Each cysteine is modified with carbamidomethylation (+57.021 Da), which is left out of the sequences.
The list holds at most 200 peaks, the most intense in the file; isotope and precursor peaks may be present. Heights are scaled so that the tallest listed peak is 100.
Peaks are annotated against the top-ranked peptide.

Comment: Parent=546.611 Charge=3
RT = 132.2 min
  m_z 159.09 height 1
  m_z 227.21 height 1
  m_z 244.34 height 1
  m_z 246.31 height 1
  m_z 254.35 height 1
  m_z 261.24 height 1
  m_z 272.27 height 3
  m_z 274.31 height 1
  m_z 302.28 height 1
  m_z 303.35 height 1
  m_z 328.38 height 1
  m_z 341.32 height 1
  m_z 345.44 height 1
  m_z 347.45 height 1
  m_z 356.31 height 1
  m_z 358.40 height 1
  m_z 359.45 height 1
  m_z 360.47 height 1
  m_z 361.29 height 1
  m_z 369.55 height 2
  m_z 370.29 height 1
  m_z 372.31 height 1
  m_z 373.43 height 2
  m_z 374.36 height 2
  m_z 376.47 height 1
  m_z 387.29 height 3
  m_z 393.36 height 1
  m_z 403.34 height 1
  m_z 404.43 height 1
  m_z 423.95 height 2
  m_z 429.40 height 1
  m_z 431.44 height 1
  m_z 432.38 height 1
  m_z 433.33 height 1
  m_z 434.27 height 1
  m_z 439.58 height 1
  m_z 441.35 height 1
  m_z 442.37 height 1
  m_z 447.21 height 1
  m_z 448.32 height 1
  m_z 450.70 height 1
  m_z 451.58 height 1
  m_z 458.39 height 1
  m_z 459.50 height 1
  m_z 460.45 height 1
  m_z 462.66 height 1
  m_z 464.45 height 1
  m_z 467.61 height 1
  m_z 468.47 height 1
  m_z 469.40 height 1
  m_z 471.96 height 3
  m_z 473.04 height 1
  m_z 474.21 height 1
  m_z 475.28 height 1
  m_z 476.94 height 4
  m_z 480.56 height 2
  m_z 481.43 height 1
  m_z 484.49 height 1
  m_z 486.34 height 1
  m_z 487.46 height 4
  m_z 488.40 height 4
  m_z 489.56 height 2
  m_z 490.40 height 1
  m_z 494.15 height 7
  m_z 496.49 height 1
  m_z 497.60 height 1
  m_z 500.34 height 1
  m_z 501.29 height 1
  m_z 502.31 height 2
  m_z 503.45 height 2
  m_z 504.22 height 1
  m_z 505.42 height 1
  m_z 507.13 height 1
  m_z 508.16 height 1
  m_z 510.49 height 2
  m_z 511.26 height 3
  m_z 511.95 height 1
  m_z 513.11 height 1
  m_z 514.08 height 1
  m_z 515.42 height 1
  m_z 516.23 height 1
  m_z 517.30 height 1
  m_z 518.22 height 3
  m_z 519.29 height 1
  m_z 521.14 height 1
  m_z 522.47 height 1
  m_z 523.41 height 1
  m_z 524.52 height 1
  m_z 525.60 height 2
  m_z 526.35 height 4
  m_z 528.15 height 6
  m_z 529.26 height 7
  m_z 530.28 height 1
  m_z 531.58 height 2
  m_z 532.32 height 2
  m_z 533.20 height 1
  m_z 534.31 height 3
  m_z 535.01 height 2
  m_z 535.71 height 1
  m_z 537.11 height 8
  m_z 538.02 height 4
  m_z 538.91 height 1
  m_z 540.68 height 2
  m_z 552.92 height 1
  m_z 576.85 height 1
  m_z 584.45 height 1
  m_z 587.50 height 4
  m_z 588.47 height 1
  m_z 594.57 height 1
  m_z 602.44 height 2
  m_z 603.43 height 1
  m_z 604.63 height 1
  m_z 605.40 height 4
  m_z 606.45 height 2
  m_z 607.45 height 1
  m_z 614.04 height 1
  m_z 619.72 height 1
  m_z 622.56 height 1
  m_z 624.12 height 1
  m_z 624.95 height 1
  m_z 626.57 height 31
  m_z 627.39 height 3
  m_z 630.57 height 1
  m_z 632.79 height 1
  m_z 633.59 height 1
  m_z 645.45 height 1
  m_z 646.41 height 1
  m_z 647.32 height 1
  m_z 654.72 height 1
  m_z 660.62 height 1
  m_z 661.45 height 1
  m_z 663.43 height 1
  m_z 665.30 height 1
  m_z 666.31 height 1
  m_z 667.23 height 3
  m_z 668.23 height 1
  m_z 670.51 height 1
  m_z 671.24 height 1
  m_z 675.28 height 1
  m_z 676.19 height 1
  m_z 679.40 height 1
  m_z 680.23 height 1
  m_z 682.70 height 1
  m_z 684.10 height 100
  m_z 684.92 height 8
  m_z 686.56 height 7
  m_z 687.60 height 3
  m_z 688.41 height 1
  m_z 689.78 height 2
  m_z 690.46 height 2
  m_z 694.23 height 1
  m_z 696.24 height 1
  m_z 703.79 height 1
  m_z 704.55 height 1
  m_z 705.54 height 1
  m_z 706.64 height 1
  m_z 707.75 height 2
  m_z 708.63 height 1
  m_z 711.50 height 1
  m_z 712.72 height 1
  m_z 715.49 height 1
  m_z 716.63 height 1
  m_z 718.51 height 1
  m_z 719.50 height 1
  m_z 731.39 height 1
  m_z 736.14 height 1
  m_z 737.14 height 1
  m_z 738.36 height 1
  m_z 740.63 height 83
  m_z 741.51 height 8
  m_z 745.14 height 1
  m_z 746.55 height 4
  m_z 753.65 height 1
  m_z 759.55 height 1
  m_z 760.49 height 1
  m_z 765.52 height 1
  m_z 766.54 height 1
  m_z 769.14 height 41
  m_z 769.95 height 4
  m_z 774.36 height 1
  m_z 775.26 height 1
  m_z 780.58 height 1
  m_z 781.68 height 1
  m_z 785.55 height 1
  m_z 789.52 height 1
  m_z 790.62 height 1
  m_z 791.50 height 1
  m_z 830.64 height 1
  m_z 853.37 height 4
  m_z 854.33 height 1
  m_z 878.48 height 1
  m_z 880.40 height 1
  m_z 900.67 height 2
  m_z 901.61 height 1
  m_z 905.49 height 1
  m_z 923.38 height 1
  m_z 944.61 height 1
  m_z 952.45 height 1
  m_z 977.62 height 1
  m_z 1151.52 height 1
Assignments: 487.46 is y4; 602.44 is y5 +D; 423.95 is y7^2 +ML; 626.57 is y10^2 +FEE; 684.10 is y11^2 +D; 740.63 is y12^2 +L; 769.14 is y13^2 +G; 272.27 is b3 +TGL; 387.29 is b4 +D; 534.31 is b5 +F; 746.55 is b13^2; 603.43 is y5 iso1
Ranked matches:
1. TGLDFEEMLDIARK - toss-up, 50%
2. TGIDFEEMLDIARK - toss-up, 50%
Mass alone cannot separate the I and L versions.
Neutral mass: 1636.811 Da

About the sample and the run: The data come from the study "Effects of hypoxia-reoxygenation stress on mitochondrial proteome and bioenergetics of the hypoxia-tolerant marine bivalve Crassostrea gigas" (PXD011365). Organism: Magallana gigas. The sample: material: gill mitochondria; extract: phosphoprotein-enriched mitochondrial proteins. The sample was digested using trypsin. Fragmentation technique: CID. The fragment scans are low resolution (about ±0.5 m/z).